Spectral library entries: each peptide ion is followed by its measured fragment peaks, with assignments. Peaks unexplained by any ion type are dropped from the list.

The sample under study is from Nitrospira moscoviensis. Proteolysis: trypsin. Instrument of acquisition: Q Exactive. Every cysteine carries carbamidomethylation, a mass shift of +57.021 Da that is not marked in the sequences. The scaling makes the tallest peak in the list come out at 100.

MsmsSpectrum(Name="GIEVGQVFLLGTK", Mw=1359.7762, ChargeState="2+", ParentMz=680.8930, mz_values=np.array([101.071, 102.055, 120.080, 129.102, 130.086, 143.117, 147.113, 157.097, 171.112, 186.086, 201.122, 211.107, 215.139, 227.174, 228.133, 229.117, 243.134, 247.143, 248.159, 272.161, 285.154, 300.154, 305.181, 360.227, 414.196, 418.265, 531.351, 660.401, 678.416, 777.486, 945.543, 962.564, 1061.622]), intensity_values=np.array([4, 12, 6, 7, 3, 100, 7, 2, 74, 11, 17, 4, 2, 3, 2, 5, 3, 5, 4, 3, 15, 31, 21, 3, 2, 17, 11, 2, 20, 10, 3, 24, 9]), ann=["Imm-Q", "Imm-E", "Imm-F", "y1-H2O", "y1-NH3", "a2", "y1", "int. VG", "b2", "int. GQ", "int. EV-CO", "int. EV-H2O", "int. IE-CO", "int. LL", "int. QV", "int. EV", "int. IE", "int. VF", "y2", "a3", "int. VGQ", "b3", "y3", "int. VFL", "int. EVGQ", "y4", "y5", "y6-H2O", "y6", "y7", "y9-NH3", "y9", "y10"])
Confidence: confident

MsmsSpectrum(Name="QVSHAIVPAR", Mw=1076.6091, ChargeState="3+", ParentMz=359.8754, mz_values=np.array([84.045, 86.097, 110.071, 112.087, 158.092, 172.107, 175.118, 210.123, 246.155, 326.182, 343.207, 435.197, 442.274, 505.246, 506.233, 626.400]), intensity_values=np.array([19, 100, 16, 8, 12, 8, 77, 11, 7, 10, 42, 17, 14, 9, 21, 8]), ann=["Imm-Q-NH3", "Imm-L/I", "Imm-H", "Imm-R-NH3", "y1-NH3", "y3^2+", "y1", "b2-H2O", "y2", "y3-NH3", "y3", "b4-NH3", "y4", "b5-H2O", "b5-NH3", "y6"])
Confidence: confident

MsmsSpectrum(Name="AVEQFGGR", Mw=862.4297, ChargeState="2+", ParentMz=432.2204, mz_values=np.array([72.081, 84.045, 101.071, 102.055, 112.087, 120.080, 143.117, 158.092, 171.112, 175.119, 201.123, 215.113, 218.618, 229.117, 232.140, 240.097, 258.105, 272.134, 289.161, 300.156, 419.202, 436.228, 547.261, 564.286, 675.318, 676.308, 693.329]), intensity_values=np.array([55, 8, 5, 9, 4, 17, 100, 21, 33, 14, 3, 2, 3, 2, 4, 11, 5, 5, 24, 2, 5, 26, 8, 16, 6, 3, 28]), ann=["Imm-V", "Imm-E-H2O", "Imm-Q", "Imm-E", "Imm-R-NH3", "Imm-F", "a2", "y1-NH3", "b2", "y1", "int. VE-CO", "y2-NH3", "y4^2+", "int. VE", "y2", "int. EQ-H2O", "int. EQ", "y3-NH3", "y3", "b3", "y4-NH3", "y4", "y5-NH3", "y5", "y6-H2O", "y6-NH3", "y6"])
Confidence: confident

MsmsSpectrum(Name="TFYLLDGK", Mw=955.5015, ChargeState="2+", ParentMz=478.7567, mz_values=np.array([74.061, 84.081, 86.097, 120.080, 129.102, 130.086, 136.075, 147.112, 204.134, 221.127, 249.122, 249.159, 277.154, 319.160, 432.241, 545.326, 708.385]), intensity_values=np.array([10, 19, 73, 37, 23, 6, 26, 7, 22, 100, 16, 16, 14, 19, 14, 14, 12]), ann=["a1", "Imm-K-NH3", "Imm-L/I", "Imm-F", "y1-H2O", "y1-NH3", "Imm-Y", "y1", "y2", "a2", "b2", "int. YL-CO", "int. YL", "y3", "y4", "y5", "y6"])
Confidence: confident

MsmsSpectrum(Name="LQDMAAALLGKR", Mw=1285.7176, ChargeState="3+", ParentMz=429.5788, mz_values=np.array([101.071, 104.053, 175.118, 225.122, 242.150, 318.110, 357.172, 360.234, 400.259, 473.319, 578.804, 586.400, 657.440, 728.471, 799.510]), intensity_values=np.array([25, 36, 72, 16, 30, 24, 19, 83, 31, 84, 27, 50, 89, 100, 42]), ann=["Imm-Q", "Imm-M", "y1", "b2-NH3", "b2", "int. DMA", "b3", "y3", "y8^2+", "y4", "y11-NH3^2+", "y5", "y6", "y7", "y8"])
Confidence: confident

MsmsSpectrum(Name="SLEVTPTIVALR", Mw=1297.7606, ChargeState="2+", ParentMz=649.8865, mz_values=np.array([102.055, 171.112, 173.128, 175.118, 183.113, 201.122, 229.117, 284.195, 288.202, 312.152, 330.165, 385.247, 769.492, 870.545, 1098.636]), intensity_values=np.array([15, 8, 100, 43, 10, 97, 11, 22, 11, 11, 42, 11, 72, 44, 14]), ann=["Imm-E", "int. VA", "a2", "y1", "b2-H2O", "b2", "int. EV", "int. IVA", "y2", "b3-H2O", "b3", "y7^2+", "y7", "y8", "y10"])
Confidence: confident